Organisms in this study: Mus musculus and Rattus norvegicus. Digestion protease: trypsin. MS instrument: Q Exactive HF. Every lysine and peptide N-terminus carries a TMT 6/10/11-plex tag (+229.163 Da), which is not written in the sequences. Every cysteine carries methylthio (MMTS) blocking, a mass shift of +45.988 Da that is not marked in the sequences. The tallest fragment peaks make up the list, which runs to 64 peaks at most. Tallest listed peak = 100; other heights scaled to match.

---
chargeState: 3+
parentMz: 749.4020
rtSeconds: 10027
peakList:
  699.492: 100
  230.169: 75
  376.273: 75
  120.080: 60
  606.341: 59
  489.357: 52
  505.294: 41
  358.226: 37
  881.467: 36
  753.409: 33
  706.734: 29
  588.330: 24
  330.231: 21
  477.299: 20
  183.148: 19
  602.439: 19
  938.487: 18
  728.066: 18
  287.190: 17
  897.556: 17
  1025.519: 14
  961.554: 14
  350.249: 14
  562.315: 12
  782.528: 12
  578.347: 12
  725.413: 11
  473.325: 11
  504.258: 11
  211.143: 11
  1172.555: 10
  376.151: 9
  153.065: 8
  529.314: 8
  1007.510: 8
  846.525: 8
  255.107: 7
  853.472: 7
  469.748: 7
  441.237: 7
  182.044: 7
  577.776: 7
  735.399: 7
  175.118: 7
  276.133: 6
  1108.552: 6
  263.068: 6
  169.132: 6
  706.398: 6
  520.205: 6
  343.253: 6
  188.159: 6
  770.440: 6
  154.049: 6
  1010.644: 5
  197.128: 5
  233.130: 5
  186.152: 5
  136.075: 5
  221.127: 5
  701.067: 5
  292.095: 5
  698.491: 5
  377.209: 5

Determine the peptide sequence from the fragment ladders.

The precursor at m/z 749.4020, charge 3+, has a neutral mass of 2245.184 Da.

Take water plus a proton (19.018) as the start and read the y series from the C-terminus:
y1 376.273: +357.255 = K(+229.16)
y2 489.357: +113.084 = L/I
y3 602.439: +113.082 = L/I
y4 699.492: +97.053 = P
y5 846.525: +147.033 = M(+15.99)
y6 961.554: +115.029 = D
Whole peptide (MH+) minus the last y ion: 1284.64 = unidentified residues

b ladder (N-terminus first), start = proton (1.007):
b1 287.190: +286.183 = G with the terminal +229.16
b2 358.226: +71.036 = A
b3 505.294: +147.068 = F
b4 606.341: +101.047 = T
b5 753.409: +147.068 = F
b6 881.467: +128.058 = Q
b7 938.487: +57.020 = G
b8 1025.519: +87.032 = S
b9 1172.555: +147.036 = M(+15.99)

Across the two ladders, b 1172.555 to the complement of y 961.554: 113.09 = L/I

The match is GAFTFQGSM[+15.9949]IDM[+15.9949]PLLK (calculated mass 2245.189 Da). The masses do not tell L from I, so that choice is not read from the ladders.

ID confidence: 0.99
Identified fragments: 376.273 [y1]; 489.357 [y2]; 602.439 [y3]; 699.492 [y4]; 350.249 [y4++]; 846.525 [y5]; 961.554 [y6]; 287.190 [b1]; 358.226 [b2]; 505.294 [b3]; 606.341 [b4]; 753.409 [b5]; 881.467 [b6]; 938.487 [b7]; 1025.519 [b8]; 1172.555 [b9]; 782.528 [y5-CH4SO]; 897.556 [y6-CH4SO]; 1010.644 [y7-CH4SO]; 588.330 [b4-H2O]; 735.399 [b5-H2O]; 1007.510 [b8-H2O]; 1108.552 [b9-CH4SO]; 330.231 [a2]; 477.299 [a3]; 578.347 [a4]; 725.413 [a5]; 853.472 [a6]; 728.066 [precursor-CH4SO+++]; 183.148 [internal-PL-CO]; 211.143 [internal-PL]; 263.068 [internal-DM[+15.9949]]; 276.133 [internal-FQ]; 292.095 [internal-GSM[+15.9949]]; 376.151 [internal-M[+15.9949]ID]; 120.080 [imm F]; 230.169 [intact tag]